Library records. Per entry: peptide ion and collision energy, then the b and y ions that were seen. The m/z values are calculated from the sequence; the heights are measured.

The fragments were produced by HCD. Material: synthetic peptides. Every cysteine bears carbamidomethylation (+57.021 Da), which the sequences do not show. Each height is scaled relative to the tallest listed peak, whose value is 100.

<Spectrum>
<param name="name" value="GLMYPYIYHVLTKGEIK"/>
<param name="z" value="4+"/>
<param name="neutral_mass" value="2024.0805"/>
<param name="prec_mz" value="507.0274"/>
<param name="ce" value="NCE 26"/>
<mz_array>147.113 171.113 260.197 302.153 446.261 488.613 512.811 520.964 574.356 575.319 650.885 675.404 732.417 780.943 788.488 862.475 887.556 1024.615 1187.678</mz_array>
<intensity_array>5 15 8 7 3 3 3 100 1 27 14 4 19 84 7 5 4 1 2</intensity_array>
<annotation>"y1" "b2" "y2" "b3" "y4" "y12 3+" "y9 2+" "y13 3+" "y5" "y14 3+" "y11 2+" "y6" "y12 2+" "y13 2+" "y7" "y14 2+" "y8" "y9" "y10"</annotation>
</Spectrum>

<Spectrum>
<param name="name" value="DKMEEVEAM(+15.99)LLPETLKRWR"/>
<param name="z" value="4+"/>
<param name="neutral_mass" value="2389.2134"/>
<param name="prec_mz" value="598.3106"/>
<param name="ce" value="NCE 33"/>
<mz_array>175.119 244.129 362.545 375.170 430.267 431.187 466.705 486.947 494.788 504.212 510.626 540.223 543.314 599.856 633.255 656.398 729.916 732.323 765.435 829.956 861.366 932.403 1079.438 1192.522</mz_array>
<intensity_array>4 3 4 1 4 2 3 1 2 3 2 3 100 34 8 42 12 7 11 3 6 5 4 2</intensity_array>
<annotation>"y1" "b2" "y8 3+" "b3" "y6 2+" "b7 2+" "b8 2+" "y11 3+" "y7 2+" "b4" "y12 3+" "b9 2+" "y8 2+" "y9 2+" "b5" "y10 2+" "y11 2+" "b6" "y12 2+" "y13 2+" "b7" "b8" "b9" "b10"</annotation>
</Spectrum>

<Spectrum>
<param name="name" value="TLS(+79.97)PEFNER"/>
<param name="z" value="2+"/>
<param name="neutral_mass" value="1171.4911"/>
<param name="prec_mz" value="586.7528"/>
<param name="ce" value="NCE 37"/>
<mz_array>175.119 215.139 304.162 382.137 396.188 418.204 565.273 694.315 791.368 958.367</mz_array>
<intensity_array>26 23 5 5 26 17 87 47 100 1</intensity_array>
<annotation>"y1" "b2" "y2" "b3" "y6 2+" "y3" "y4" "y5" "y6" "y7"</annotation>
</Spectrum>

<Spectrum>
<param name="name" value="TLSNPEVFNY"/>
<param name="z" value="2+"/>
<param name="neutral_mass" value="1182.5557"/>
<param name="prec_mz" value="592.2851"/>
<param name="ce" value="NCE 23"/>
<mz_array>182.081 215.139 296.124 302.171 416.214 443.193 542.261 642.309 741.378 768.356 882.399 888.446 969.431 1002.489</mz_array>
<intensity_array>100 33 60 6 20 39 13 33 73 34 5 35 14 44</intensity_array>
<annotation>"y1" "b2" "y2" "b3" "b4" "y3" "y4" "b6" "b7" "y6" "y7" "b8" "y8" "b9"</annotation>
</Spectrum>

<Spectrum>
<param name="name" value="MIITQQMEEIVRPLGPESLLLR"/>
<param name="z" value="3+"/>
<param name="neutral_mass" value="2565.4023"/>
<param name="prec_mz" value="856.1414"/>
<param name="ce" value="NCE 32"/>
<mz_array>175.119 245.132 358.216 459.264 625.883 675.417 731.959 796.480 861.001 926.522 990.551 1054.580 1094.657 1105.104 1161.646 1218.188</mz_array>
<intensity_array>15 76 10 6 13 8 18 15 28 49 66 41 13 100 69 5</intensity_array>
<annotation>"y1" "b2" "b3" "b4" "y11 2+" "y12 2+" "y13 2+" "y14 2+" "y15 2+" "y16 2+" "y17 2+" "y18 2+" "y10" "y19 2+" "y20 2+" "y21 2+"</annotation>
</Spectrum>

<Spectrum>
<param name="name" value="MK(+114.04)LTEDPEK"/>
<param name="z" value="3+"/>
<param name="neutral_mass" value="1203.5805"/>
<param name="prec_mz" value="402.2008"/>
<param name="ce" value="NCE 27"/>
<mz_array>147.113 187.108 244.138 244.621 276.155 359.666 373.208 487.270 488.235 537.277 588.317 617.278 717.360 718.325 831.409 832.387</mz_array>
<intensity_array>19 13 1 2 9 2 100 15 25 5 7 28 4 34 16 8</intensity_array>
<annotation>"y1" "y3 2+" "b3 2+" "y4 2+" "y2" "y6 2+" "y3" "b3" "y4" "y8 2+" "b4" "y5" "b5" "y6" "y7" "b6"</annotation>
</Spectrum>

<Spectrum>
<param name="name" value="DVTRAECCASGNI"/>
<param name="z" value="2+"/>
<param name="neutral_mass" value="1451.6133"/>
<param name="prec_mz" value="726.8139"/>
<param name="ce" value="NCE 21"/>
<mz_array>132.102 215.103 246.145 303.166 390.198 461.235 472.251 496.700 532.218 543.289 575.734 604.245 619.766 621.266 661.267 672.331 781.297 832.362 992.392 1063.430 1137.478 1150.462 1207.483 1321.526</mz_array>
<intensity_array>4 5 42 34 47 14 12 10 32 13 53 18 10 19 77 53 20 39 31 100 4 51 36 9</intensity_array>
<annotation>"y1" "b2" "y2" "y3" "y4" "y5" "b4" "b8 2+" "b9 2+" "b5" "b10 2+" "b11 2+" "y11 2+" "y6" "b12 2+" "b6" "y7" "b7" "b8" "b9" "y10" "b10" "b11" "b12"</annotation>
</Spectrum>

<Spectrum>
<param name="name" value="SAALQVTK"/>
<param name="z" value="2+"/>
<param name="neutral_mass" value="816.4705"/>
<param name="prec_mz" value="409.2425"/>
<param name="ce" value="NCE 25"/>
<mz_array>147.113 159.076 230.114 248.160 294.689 330.208 343.198 347.229 365.727 475.287 588.372 659.409 730.446</mz_array>
<intensity_array>5 48 13 7 2 6 2 6 3 16 29 100 8</intensity_array>
<annotation>"y1" "b2" "b3" "y2" "y5 2+" "y6 2+" "b4" "y3" "y7 2+" "y4" "y5" "y6" "y7"</annotation>
</Spectrum>

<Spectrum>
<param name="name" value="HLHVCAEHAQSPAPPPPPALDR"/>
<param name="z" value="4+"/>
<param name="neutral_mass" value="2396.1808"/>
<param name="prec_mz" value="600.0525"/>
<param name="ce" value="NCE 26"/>
<mz_array>175.119 251.150 334.690 383.216 424.198 431.743 456.547 480.226 480.269 512.577 544.928 571.320 577.279 592.275 635.791 668.373 684.317 719.836 765.425 768.362 862.478 959.531</mz_array>
<intensity_array>2 3 3 12 3 12 2 9 42 11 9 10 2 5 12 20 3 100 22 2 14 2</intensity_array>
<annotation>"y1" "b2" "y6 2+" "y7 2+" "b7 2+" "y8 2+" "b12 3+" "b13 3+" "y9 2+" "b14 3+" "b15 3+" "y5" "b16 3+" "b10 2+" "b11 2+" "y6" "b12 2+" "b13 2+" "y7" "b14 2+" "y8" "y9"</annotation>
</Spectrum>